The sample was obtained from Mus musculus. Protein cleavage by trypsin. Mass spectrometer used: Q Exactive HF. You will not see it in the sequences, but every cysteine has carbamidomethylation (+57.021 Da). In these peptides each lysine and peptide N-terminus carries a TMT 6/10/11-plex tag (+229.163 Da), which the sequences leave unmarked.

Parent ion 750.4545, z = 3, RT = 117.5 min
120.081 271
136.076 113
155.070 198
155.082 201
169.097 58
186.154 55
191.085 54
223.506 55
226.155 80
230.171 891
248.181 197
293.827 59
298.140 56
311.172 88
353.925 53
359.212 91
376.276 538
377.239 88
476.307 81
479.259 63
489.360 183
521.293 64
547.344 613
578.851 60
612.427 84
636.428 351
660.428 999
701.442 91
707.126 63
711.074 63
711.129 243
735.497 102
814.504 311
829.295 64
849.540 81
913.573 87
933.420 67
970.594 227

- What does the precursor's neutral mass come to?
  In daltons, 2248.342, from (m/z − 1.00728) × 3.

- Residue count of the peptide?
  17 residues long.

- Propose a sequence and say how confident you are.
  FVALPGVGVSMLNVFLK
Confidence in the match: confident

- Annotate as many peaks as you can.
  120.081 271 Imm-F
136.076 113 ?
155.070 198 ?
155.082 201 PG internal
169.097 58 ?
186.154 55 ?
191.085 54 ?
223.506 55 ?
226.155 80 ?
230.171 891 tag ion
248.181 197 ?
293.827 59 ?
298.140 56 ?
311.172 88 PGVG internal
353.925 53 ?
359.212 91 ?
376.276 538 y1
377.239 88 b1
476.307 81 b2
479.259 63 ?
489.360 183 y2
521.293 64 ?
547.344 613 b3
578.851 60 ?
612.427 84 ?
636.428 351 y3
660.428 999 b4
701.442 91 ?
707.126 63 ?
711.074 63 ?
711.129 243 ?
735.497 102 y4
814.504 311 b6
829.295 64 ?
849.540 81 y5
913.573 87 b7
933.420 67 ?
970.594 227 b8

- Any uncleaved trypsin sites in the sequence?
  It has none.

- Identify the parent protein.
  Cytochrome c oxidase subunit 6A1, mitochondrial (Cox6a1, P43024), residues 46 to 62.

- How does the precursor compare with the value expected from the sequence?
  Against the calculated m/z of 750.4547, the error is -0.3 ppm.